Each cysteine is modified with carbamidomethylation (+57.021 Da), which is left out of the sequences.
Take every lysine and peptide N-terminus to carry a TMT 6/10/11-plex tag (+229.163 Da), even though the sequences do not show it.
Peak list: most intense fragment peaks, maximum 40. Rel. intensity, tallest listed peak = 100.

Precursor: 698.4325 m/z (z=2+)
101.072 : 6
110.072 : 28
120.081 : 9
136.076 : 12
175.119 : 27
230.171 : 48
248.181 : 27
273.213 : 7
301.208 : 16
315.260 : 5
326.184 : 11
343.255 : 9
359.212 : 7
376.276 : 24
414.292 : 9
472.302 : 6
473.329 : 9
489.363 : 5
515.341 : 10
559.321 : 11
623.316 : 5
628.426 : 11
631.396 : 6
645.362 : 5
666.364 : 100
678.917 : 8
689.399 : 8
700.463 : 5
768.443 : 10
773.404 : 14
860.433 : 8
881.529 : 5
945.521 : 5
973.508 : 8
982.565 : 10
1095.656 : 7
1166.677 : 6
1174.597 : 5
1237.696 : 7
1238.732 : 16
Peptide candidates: {"ALTLAPGLSPAR": 0.80, "ALTRFMAK": 0.15}
Fragment annotation, assuming the first: 175.119 (y1) | 230.171 (intact tag) | 273.213 (a1) | 301.208 (b1) | 326.184 (y3-NH3) | 414.292 (b2) | 515.341 (b3) | 628.426 (b4) | 768.443 (y8) | 881.529 (y9) | 982.565 (y10) | 1095.656 (y11)

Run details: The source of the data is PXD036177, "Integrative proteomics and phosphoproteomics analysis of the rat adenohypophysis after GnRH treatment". Sample source (organism): Rattus norvegicus. Sample conditions: material: adenohypophysis; multiplexed conditions: negative control and GnRH (gonadorelin) treated. Proteins were subjected to digestion with trypsin. Precursors were fragmented using HCD; instrument: Q Exactive HF.